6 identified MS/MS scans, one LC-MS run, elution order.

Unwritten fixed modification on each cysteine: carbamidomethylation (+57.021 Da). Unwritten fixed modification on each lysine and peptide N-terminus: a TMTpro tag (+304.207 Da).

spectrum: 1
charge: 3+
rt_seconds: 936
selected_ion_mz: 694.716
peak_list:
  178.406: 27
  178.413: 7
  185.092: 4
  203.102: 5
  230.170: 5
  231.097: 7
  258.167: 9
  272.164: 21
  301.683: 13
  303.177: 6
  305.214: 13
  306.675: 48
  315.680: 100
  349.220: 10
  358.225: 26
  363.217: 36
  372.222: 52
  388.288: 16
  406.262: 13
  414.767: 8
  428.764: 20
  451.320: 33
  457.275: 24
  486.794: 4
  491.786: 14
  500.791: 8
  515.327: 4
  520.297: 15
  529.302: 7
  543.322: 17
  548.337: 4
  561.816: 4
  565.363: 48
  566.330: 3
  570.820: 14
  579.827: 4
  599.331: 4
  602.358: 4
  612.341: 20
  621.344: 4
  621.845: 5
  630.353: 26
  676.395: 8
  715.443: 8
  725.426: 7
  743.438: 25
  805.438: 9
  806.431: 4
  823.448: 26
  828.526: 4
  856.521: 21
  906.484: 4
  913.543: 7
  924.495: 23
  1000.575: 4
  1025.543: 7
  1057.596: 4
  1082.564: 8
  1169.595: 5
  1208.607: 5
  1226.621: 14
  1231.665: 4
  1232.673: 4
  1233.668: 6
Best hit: THSLLGSGTTEENK
Certainty: 99%
Alternative assignments: nothing close
Elemental formula: C76[13C]14H150N20[15N]4O31
Monoisotopic mass: 2081.1250 Da
Matched peaks: 185.092 is internal TT-H2O, 203.102 is internal TT, 231.097 is internal TE, 272.164 is b(2)^2+, 305.214 is cleaved tag, 306.675 is b(3)-H2O^2+, 315.680 is b(3)^2+, 363.217 is b(4)-H2O^2+, 372.222 is b(4)^2+, 406.262 is b(1), 428.764 is b(5)^2+, 451.320 is y(1), 457.275 is b(6)^2+, 491.786 is b(7)-H2O^2+, 500.791 is b(7)^2+, 515.327 is a(2), 520.297 is b(8)-H2O^2+, 529.302 is b(8)^2+, 543.322 is b(2), 548.337 is y(2)-NH3, 565.363 is y(2), 570.820 is b(9)-H2O^2+, 579.827 is b(9)^2+, 602.358 is a(3), 612.341 is b(3)-H2O, 621.344 is b(10)-H2O^2+, 621.845 is b(10)-H2O^2+ isotope, 630.353 is b(3), 676.395 is y(3)-H2O, 715.443 is a(4), 725.426 is b(4)-H2O, 743.438 is b(4), 805.438 is y(4)-H2O, 823.448 is y(4), 828.526 is a(5), 856.521 is b(5), 906.484 is y(5)-H2O, 913.543 is b(6), 924.495 is y(5), 1000.575 is b(7), 1025.543 is y(6), 1057.596 is b(8), 1082.564 is y(7), 1169.595 is y(8), 1208.607 is y(9)-H2O, 1226.621 is y(9)

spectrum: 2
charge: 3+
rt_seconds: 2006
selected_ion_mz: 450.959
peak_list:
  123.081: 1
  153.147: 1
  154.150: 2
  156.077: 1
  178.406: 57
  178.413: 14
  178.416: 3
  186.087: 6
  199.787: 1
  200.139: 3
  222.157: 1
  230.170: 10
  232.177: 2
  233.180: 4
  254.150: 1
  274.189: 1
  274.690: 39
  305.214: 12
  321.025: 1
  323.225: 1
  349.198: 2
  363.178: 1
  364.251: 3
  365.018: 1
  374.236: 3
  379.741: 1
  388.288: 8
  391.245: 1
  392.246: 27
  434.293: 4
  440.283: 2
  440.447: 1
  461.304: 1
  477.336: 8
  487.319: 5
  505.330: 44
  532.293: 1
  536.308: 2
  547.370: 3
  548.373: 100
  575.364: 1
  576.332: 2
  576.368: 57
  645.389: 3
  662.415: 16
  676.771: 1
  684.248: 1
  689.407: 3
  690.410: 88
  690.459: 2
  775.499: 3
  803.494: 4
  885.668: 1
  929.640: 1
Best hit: SLAINPK
Certainty: 95%
Alternative assignments: nothing close
Elemental formula: C49[13C]14H109N11[15N]4O16
Monoisotopic mass: 1349.8528 Da
Matched peaks: 274.690 is y(2)^2+, 305.214 is cleaved tag, 364.251 is a(1), 379.741 is y(4)-NH3^2+, 392.246 is b(1), 434.293 is y(1)-NH3, 477.336 is a(2), 487.319 is b(2)-H2O, 505.330 is b(2), 548.373 is y(2), 576.368 is b(3), 645.389 is y(3)-NH3, 662.415 is y(3), 775.499 is y(4), 803.494 is b(5)

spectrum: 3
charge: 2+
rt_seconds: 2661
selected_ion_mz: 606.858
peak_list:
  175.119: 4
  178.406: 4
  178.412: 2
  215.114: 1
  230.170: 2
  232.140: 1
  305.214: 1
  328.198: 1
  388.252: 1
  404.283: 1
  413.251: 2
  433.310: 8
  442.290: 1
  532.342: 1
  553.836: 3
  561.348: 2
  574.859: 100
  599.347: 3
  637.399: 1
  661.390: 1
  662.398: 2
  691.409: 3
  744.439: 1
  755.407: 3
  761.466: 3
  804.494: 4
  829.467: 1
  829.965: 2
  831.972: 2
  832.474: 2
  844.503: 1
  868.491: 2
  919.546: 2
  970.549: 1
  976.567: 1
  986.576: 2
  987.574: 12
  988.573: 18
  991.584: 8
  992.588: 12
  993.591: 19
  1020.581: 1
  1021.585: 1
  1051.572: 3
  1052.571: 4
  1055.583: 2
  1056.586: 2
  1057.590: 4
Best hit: M[+15.9949]VGFIIGR
Certainty: 90%
Alternative assignments: nothing close
Elemental formula: C49[13C]7H94N12[15N]2O13S
Monoisotopic mass: 1211.7021 Da
Matched peaks: 175.119 is y(1), 215.114 is y(2)-NH3, 232.140 is y(2), 305.214 is cleaved tag, 328.198 is y(3)-NH3, 574.859 is parent-CH4SO^2+, 662.398 is y(6), 691.409 is b(4)-CH4SO, 744.439 is y(7)-NH3, 755.407 is b(4), 761.466 is y(7), 804.494 is b(5)-CH4SO, 868.491 is b(5), 1020.581 is b(7)-H2O, 1021.585 is b(7)-H2O isotope

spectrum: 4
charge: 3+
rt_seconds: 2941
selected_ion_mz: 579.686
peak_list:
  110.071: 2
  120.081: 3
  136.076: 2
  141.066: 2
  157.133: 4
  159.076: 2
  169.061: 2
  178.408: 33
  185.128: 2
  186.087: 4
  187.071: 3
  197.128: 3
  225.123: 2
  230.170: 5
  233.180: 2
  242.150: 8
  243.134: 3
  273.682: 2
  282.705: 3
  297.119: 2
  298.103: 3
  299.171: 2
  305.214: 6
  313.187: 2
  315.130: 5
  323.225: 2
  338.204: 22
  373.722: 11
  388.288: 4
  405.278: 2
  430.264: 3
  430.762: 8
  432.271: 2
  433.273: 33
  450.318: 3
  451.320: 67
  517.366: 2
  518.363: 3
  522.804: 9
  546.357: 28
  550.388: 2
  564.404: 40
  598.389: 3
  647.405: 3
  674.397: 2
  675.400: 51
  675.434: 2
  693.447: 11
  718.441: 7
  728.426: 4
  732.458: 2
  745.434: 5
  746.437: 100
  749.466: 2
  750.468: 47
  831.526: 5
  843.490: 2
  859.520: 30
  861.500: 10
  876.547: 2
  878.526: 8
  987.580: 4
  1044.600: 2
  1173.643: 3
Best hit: QIEALQGELK
Certainty: 99%
Alternative assignments: nothing close
Elemental formula: C65[13C]14H135N15[15N]4O23
Monoisotopic mass: 1736.0329 Da
Matched peaks: 157.133 is internal AL-CO, 159.076 is internal GE-CO, 169.061 is internal GE-H2O, 185.128 is internal AL, 186.087 is internal QG, 187.071 is internal GE, 225.123 is internal IE-H2O, 242.150 is internal LQ, 243.134 is internal IE, 282.705 is y(2)^2+, 297.119 is internal QGE-H2O, 299.171 is internal LQG, 305.214 is cleaved tag, 313.187 is internal ALQ, 315.130 is internal QGE, 405.278 is a(1), 430.762 is y(5)-H2O^2+, 433.273 is b(1), 451.320 is y(1), 518.363 is a(2), 546.357 is b(2), 564.404 is y(2), 647.405 is a(3), 675.400 is b(3), 675.434 is y(3)-H2O, 693.447 is y(3), 718.441 is a(4), 728.426 is b(4)-H2O, 732.458 is y(4)-H2O, 746.437 is b(4), 750.468 is y(4), 831.526 is a(5), 859.520 is b(5), 861.500 is y(5)-NH3, 878.526 is y(5), 987.580 is b(6), 1044.600 is b(7), 1173.643 is b(8)

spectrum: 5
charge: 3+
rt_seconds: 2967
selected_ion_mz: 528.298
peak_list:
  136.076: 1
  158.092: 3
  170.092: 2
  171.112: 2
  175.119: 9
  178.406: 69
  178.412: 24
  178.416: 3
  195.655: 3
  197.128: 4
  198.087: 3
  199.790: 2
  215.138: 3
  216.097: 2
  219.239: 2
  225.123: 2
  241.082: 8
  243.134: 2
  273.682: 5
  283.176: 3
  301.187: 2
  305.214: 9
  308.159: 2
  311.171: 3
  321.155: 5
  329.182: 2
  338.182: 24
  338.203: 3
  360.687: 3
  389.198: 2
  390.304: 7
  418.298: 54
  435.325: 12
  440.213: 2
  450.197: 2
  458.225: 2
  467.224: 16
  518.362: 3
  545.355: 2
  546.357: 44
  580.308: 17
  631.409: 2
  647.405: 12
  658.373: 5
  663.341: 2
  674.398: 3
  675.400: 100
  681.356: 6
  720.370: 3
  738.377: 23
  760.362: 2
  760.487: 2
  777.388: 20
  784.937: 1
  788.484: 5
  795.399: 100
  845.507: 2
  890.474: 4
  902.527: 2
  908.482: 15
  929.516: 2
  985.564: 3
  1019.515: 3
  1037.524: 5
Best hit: LQELGGTLEYR
Certainty: 99%
Alternative assignments: nothing close
Elemental formula: C64[13C]7H116N16[15N]2O22
Monoisotopic mass: 1581.8687 Da
Matched peaks: 136.076 is imm. Y, 158.092 is y(1)-NH3, 171.112 is internal LG, 175.119 is y(1), 197.128 is internal TL-H2O, 198.087 is internal GGT-H2O, 215.138 is internal TL, 216.097 is internal GGT, 225.123 is internal EL-H2O, 243.134 is internal EL, 305.214 is cleaved tag, 321.155 is y(2)-NH3, 329.182 is internal LGGT, 338.182 is y(2), 360.687 is y(6)-H2O^2+, 389.198 is y(7)-H2O^2+, 390.304 is a(1), 418.298 is b(1), 450.197 is y(3)-NH3, 467.224 is y(3), 518.362 is a(2), 546.357 is b(2), 580.308 is y(4), 647.405 is a(3), 658.373 is b(3)-NH3, 663.341 is y(5)-H2O, 675.400 is b(3), 681.356 is y(5), 720.370 is y(6)-H2O, 738.377 is y(6), 760.487 is a(4), 777.388 is y(7)-H2O, 788.484 is b(4), 795.399 is y(7), 845.507 is b(5), 890.474 is y(8)-H2O, 902.527 is b(6), 908.482 is y(8), 985.564 is b(7)-H2O, 1019.515 is y(9)-H2O, 1037.524 is y(9)

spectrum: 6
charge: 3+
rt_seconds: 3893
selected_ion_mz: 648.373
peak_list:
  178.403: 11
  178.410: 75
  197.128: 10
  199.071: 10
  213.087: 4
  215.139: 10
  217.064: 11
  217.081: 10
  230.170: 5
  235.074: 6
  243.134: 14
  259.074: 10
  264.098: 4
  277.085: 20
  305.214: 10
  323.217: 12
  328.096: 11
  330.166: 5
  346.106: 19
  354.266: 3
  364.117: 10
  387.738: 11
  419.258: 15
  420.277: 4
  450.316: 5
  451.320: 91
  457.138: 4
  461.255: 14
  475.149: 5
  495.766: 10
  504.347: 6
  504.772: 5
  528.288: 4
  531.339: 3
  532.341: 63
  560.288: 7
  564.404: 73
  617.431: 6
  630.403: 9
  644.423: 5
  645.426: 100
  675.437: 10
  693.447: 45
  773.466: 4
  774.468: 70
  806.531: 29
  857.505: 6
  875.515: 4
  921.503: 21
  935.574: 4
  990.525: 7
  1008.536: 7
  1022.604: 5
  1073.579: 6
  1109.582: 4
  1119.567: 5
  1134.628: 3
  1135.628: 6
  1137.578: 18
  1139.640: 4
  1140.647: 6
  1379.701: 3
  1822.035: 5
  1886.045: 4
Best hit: NLIEM[+15.9949]SELEIK
Certainty: 99%
Alternative assignments: nothing close
Elemental formula: C73[13C]14H149N15[15N]4O27S
Monoisotopic mass: 1942.0942 Da
Matched peaks: 199.071 is internal SE-H2O, 215.139 is internal IE-CO, 217.064 is internal M[+15.9949]S-H2O, 217.081 is internal SE, 235.074 is internal M[+15.9949]S, 243.134 is internal IE, 259.074 is internal EM[+15.9949]-H2O, 277.085 is internal EM[+15.9949], 305.214 is cleaved tag, 330.166 is internal SEL, 346.106 is internal EM[+15.9949]S-H2O, 364.117 is internal EM[+15.9949]S, 419.258 is b(1), 451.320 is y(1), 504.347 is a(2), 532.341 is b(2), 564.404 is y(2), 617.431 is a(3), 645.426 is b(3), 675.437 is y(3)-H2O, 693.447 is y(3), 774.468 is b(4), 806.531 is y(4), 857.505 is b(5)-CH4SO, 921.503 is b(5), 935.574 is y(5), 990.525 is b(6)-H2O, 1008.536 is b(6), 1022.604 is y(6), 1073.579 is b(7)-CH4SO, 1109.582 is a(7), 1119.567 is b(7)-H2O, 1137.578 is b(7), 1379.701 is b(9)

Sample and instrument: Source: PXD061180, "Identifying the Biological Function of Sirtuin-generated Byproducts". organism=Homo sapiens. The sample: strain: HCT116; material: cell lysate; extract: soluble fraction after 48-58 °C heat gradient; multiplexed treatments: water control, O-acetyl-ADP-ribose, ADP-ribose, nicotinamide, NAD, AMP (1 mM each). Digestion enzyme: trypsin. For these measurements the instrument was Orbitrap Fusion Lumos and fragmentation was done by HCD.